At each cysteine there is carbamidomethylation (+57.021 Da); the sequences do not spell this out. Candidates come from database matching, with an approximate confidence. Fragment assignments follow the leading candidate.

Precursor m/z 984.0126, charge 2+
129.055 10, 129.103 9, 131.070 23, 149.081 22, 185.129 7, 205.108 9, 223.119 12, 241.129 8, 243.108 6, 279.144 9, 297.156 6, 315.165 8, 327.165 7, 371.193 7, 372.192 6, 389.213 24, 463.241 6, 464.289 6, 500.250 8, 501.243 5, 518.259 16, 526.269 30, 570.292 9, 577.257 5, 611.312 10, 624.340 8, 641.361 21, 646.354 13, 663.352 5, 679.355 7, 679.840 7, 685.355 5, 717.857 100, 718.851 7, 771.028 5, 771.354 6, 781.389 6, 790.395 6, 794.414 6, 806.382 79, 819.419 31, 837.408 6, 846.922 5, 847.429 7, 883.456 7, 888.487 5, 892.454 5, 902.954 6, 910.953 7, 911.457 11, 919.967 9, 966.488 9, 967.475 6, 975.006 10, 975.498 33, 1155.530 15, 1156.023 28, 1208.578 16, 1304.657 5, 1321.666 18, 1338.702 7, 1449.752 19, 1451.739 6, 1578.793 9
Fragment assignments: 389.213 y3, 518.259 y4, 646.354 y5, 888.487 y7, 1304.657 y10, 185.129 b2, 663.352 b6, 1208.578 b10, 1321.666 b11, 1449.752 b12, 1578.793 b13, 846.922 b14^2, 910.953 b15^2, 129.103 y1-H2O, 372.192 y3-NH3, 500.250 y4-H2O, 781.389 b13-NH3^2, 975.006 precursor-H2O^2, 975.498 precursor-NH3^2, 847.429 b14^2 iso1, 911.457 b15^2 iso1
ID: IAVNQHMREEIKENQK, almost certain, 99%
Formula: C82H139N27O27S; Calculated monoisotopic mass: 1966.0054 Da; Mass error: +2.6 ppm; Matched intensity: 29%; Bond coverage: 9 of 15; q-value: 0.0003; From protein: UDP-glucose:glycoprotein glucosyltransferase 2 (UGGT2, Q9NYU1); Position in protein: 349-364; Taxon: Homo sapiens; Precursor neutral mass: 1966.011 Da

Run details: The sample under study is from Homo sapiens. The sample: material: cultured cells incubated with human plasma; treatment: human plasma and biotin (TurboID proximity labeling); extract: streptavidin pull-down of biotinylated proteins. Cleaved with trypsin. Data were collected with HCD fragmentation on Q Exactive.